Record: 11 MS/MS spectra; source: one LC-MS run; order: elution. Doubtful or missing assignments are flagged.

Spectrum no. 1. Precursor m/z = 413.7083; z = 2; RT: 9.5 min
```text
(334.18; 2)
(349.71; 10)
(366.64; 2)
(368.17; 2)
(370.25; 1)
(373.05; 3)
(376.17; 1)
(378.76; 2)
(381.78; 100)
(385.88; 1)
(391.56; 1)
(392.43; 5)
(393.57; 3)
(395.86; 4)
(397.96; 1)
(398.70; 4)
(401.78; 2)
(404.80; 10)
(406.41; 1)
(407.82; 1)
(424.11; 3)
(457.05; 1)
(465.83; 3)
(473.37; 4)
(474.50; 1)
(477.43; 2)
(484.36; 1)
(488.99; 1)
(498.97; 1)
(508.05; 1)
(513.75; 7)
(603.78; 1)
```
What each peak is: none
Rank 1: no peptide assigned
Measured neutral mass: 825.402 Da

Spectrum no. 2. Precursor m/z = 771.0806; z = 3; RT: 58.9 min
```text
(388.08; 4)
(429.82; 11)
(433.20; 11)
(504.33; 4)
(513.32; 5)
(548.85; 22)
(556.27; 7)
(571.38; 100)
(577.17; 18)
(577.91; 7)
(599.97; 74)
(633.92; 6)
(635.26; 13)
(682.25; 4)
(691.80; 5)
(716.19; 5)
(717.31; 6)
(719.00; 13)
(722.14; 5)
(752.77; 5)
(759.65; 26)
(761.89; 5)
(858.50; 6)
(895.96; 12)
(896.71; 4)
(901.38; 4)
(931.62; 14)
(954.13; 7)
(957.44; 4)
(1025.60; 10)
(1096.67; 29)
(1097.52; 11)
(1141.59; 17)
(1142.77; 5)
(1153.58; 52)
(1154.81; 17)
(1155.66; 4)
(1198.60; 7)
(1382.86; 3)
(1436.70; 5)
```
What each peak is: none
Rank 1: unassigned
Measured neutral mass: 2310.220 Da

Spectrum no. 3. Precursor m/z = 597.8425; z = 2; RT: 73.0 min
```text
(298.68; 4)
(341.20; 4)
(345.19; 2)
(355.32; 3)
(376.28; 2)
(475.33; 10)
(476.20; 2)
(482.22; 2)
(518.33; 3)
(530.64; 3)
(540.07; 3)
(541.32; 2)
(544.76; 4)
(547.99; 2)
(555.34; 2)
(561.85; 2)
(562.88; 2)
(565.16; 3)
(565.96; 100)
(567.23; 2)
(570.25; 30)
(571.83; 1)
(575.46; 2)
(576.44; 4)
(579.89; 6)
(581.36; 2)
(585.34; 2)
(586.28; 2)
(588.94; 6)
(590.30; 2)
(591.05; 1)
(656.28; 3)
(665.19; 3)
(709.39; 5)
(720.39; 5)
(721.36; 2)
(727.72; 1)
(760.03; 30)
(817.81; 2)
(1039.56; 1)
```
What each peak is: none
Rank 1: no peptide assigned
Measured neutral mass: 1193.670 Da

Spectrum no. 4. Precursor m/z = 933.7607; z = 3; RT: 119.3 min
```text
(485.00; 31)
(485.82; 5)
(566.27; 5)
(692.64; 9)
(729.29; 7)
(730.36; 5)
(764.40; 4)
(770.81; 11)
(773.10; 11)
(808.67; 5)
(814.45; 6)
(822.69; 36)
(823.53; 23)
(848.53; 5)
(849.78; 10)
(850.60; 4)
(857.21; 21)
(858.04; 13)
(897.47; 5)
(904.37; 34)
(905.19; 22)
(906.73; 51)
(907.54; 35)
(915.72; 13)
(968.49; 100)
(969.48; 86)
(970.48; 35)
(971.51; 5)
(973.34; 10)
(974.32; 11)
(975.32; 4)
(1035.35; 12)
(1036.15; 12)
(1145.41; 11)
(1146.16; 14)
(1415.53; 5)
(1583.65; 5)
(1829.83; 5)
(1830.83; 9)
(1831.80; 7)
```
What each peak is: none
Rank 1: not identified
Measured neutral mass: 2798.260 Da

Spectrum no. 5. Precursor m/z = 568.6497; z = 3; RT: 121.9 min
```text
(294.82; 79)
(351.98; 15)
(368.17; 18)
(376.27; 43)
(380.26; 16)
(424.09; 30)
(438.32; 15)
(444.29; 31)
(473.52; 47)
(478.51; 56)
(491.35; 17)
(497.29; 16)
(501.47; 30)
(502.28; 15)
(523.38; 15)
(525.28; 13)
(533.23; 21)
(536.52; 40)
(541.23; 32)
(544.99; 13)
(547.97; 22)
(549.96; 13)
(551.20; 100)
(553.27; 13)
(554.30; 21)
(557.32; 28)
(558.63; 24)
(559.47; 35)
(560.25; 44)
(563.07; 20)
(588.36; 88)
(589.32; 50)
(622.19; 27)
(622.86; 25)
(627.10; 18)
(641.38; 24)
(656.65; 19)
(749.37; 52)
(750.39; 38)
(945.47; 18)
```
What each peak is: none
Rank 1: unidentified
Measured neutral mass: 1702.927 Da

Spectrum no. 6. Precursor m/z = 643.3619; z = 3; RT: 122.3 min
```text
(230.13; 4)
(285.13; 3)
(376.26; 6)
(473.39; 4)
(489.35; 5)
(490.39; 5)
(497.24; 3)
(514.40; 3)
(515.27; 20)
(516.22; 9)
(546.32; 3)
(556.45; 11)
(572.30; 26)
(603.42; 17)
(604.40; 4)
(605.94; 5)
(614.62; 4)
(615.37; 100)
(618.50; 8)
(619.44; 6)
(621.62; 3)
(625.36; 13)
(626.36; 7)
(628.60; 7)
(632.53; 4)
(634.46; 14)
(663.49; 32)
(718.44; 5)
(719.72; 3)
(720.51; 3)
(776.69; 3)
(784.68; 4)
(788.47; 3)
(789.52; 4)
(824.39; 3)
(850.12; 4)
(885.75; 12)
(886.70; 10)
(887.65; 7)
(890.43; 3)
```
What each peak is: none
Rank 1: no peptide assigned
Measured neutral mass: 1927.064 Da

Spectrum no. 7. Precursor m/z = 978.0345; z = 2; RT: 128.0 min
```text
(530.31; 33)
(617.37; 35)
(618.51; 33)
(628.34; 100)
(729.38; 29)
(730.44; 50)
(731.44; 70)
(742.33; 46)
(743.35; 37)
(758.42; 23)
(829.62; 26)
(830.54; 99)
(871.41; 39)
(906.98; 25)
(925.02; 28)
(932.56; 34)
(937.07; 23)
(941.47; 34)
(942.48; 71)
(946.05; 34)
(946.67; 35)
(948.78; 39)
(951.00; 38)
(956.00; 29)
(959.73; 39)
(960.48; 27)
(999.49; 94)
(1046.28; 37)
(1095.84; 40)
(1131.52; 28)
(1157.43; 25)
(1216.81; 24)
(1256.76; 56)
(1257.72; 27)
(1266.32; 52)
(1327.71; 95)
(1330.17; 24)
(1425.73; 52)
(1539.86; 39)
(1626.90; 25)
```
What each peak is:
m/z 530.31: y3
m/z 758.42: y5
m/z 1256.76: y9
m/z 1327.71: y10
m/z 1539.86: y12
m/z 1626.90: y13
m/z 628.34: b4
m/z 1425.73: b11
m/z 1257.72: y9+i
Rank 1: (+229.16)-VSPDAPLQC(+57.02)VEGPK(+229.16)
Confidence in the match: 0.80
Measured neutral mass: 1954.054 Da

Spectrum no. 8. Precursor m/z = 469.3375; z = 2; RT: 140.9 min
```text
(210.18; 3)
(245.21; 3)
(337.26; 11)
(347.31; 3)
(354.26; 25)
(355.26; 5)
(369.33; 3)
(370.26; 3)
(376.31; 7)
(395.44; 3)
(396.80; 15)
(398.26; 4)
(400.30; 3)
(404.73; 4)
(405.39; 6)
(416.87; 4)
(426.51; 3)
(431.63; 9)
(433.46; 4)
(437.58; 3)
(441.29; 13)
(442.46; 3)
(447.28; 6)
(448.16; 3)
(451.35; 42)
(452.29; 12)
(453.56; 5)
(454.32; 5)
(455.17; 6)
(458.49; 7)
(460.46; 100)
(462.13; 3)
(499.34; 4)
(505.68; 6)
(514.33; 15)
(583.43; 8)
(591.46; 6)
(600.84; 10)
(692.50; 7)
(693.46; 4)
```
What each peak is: none
Rank 1: no reliable match
Measured neutral mass: 936.660 Da

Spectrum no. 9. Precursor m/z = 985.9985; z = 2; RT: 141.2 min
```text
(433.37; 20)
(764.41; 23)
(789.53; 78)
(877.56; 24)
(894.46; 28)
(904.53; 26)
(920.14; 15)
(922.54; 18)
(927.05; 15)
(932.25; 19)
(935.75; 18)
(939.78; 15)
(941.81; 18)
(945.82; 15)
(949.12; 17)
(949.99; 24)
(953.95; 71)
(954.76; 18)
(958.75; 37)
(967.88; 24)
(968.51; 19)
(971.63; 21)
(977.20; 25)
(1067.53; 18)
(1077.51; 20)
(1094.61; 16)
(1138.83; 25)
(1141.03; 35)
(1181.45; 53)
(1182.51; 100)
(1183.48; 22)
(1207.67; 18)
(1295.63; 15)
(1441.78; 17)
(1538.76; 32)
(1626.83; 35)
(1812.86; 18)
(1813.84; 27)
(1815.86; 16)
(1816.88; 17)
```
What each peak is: none
Rank 1: not identified
Measured neutral mass: 1969.982 Da

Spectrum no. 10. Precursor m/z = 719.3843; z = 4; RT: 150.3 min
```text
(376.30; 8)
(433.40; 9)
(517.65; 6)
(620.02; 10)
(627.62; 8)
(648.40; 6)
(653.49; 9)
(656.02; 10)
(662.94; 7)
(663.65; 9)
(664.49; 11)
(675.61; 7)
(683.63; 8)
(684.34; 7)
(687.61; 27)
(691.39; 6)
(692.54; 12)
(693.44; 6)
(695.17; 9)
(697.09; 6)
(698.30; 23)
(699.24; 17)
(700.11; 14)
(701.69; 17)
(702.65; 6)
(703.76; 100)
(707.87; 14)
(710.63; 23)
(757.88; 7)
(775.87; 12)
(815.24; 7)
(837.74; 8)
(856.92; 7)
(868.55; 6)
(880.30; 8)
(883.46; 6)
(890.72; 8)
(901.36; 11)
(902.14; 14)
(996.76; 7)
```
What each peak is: none
Rank 1: unknown
Measured neutral mass: 2873.508 Da

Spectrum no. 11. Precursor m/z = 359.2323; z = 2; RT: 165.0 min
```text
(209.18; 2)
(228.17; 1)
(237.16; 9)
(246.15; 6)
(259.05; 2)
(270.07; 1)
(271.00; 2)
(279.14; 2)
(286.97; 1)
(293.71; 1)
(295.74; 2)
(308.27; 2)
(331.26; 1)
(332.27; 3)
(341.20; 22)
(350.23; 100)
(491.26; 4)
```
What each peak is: none
Rank 1: no reliable match
Measured neutral mass: 716.450 Da

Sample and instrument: The sample was obtained from Mus musculus. Digestion was done with trypsin. Mass spectrometer: Orbitrap Fusion Lumos. Fragmentation method: CID. MS2 resolution: low (0.5 m/z tolerance).